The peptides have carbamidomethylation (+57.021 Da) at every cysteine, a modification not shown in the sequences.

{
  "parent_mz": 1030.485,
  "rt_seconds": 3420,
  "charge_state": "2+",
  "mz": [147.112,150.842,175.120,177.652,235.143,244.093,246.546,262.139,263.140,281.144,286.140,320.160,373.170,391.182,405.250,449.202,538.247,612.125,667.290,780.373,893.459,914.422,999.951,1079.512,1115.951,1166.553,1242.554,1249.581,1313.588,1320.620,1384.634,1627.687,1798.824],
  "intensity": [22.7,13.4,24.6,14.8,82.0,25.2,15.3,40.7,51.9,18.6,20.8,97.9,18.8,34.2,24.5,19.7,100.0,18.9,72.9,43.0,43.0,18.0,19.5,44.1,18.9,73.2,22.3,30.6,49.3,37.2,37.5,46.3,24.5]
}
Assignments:
y1 +K: 147.112
y2 +D: 262.139
y3 +E: 391.182
y4 +F: 538.247
y5 +E: 667.290
y6 +L: 780.373
y7 +L: 893.459
y9 +GE: 1079.512
y10 +S: 1166.553
y11 +M[Oxidation]: 1313.588
y12 +A: 1384.634
y14 +DQ: 1627.687
b2 +VY: 263.140
b3 +G: 320.160
b16: 1798.824
y3-H2O: 373.170
y12-CH4SO: 1320.620
a2: 235.143
DQ internal: 244.093
GLD internal: 286.140
YGLD internal: 449.202
Top candidate: VYGLDQAM[Oxidation]SGELLEFEDK
P(correct): 99%
Mods: oxidation on M8; Chemical formula: C90H138N20O33S; Theoretical neutral mass: 2058.9456 Da; Explained intensity: 80%; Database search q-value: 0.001; Taxon: Craspedostauros australis; Observed mass: 2058.955 Da

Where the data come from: Species of origin: Craspedostauros australis. Proteomic characterization of frustule associated components (FACs) from the fouling diatom Craspedostauros australis, to identify the polypeptide (caFAP1) that forms the cell wall coating. Anion-exchange purified FACs were analysed as gel bands, and the whole urea/DTT cell wall extract was analysed in gel pieces. Sample conditions: material: frustule (cell wall) extract. Digestion of the proteins employed trypsin. The mass spectrometer was Q Exactive HF.